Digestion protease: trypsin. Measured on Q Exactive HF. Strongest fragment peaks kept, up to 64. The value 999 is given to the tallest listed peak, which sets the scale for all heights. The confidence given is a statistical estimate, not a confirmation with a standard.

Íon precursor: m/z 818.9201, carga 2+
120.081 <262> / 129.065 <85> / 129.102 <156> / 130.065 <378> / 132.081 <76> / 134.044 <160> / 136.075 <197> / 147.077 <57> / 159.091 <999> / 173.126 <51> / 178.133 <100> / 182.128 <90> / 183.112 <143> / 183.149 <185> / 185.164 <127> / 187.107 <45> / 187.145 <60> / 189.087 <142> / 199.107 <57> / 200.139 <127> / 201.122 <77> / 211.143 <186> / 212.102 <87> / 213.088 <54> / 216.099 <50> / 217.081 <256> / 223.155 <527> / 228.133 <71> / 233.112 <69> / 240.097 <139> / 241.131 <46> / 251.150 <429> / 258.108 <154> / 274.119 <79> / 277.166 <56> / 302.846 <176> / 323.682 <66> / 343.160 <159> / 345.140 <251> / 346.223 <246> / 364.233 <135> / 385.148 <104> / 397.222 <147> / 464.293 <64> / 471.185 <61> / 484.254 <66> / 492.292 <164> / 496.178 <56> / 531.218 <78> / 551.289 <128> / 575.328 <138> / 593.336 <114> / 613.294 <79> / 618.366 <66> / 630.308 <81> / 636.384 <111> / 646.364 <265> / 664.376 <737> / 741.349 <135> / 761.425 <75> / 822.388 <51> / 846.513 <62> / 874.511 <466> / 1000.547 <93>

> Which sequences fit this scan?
{"HIIGATAPLWSEQVD": 0.99}

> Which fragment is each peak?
[(134.044, "y1"), (233.112, "y2"), (251.150, "b2"), (364.233, "b3"), (492.292, "b5"), (593.336, "b6"), (664.376, "b7"), (761.425, "b8"), (874.511, "b9"), (343.160, "y3-H2O"), (346.223, "b3-H2O"), (575.328, "b6-H2O"), (646.364, "b7-H2O"), (323.682, "b7-H2O^2"), (223.155, "a2"), (464.293, "a5"), (636.384, "a7"), (846.513, "a9"), (129.065, "GA internal"), (183.149, "PL-CO internal"), (189.087, "SE-CO internal"), (200.139, "QV-CO internal"), (211.143, "PL internal"), (217.081, "SE internal"), (228.133, "QV internal"), (240.097, "EQ-H2O internal"), (258.108, "EQ internal"), (274.119, "WS internal"), (345.140, "SEQ internal"), (397.222, "PLW internal"), (484.254, "PLWS internal"), (531.218, "WSEQ internal"), (613.294, "PLWSE internal"), (741.349, "PLWSEQ internal"), (159.091, "immonium W")]

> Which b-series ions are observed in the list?
b2, b3, b5, b6, b7, b8 and b9.

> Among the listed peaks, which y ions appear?
y1 and y2.

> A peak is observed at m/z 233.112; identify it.
At m/z 233.112: y2, corresponding to the last 2 residues (VD), charge 1+.

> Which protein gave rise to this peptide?
Beta-hexosaminidase (CNMCM8927_004736, A0AAN6BRQ1, Aspergillus lentulus), residues 740 to 754 (other genes whose proteins hold it: 4).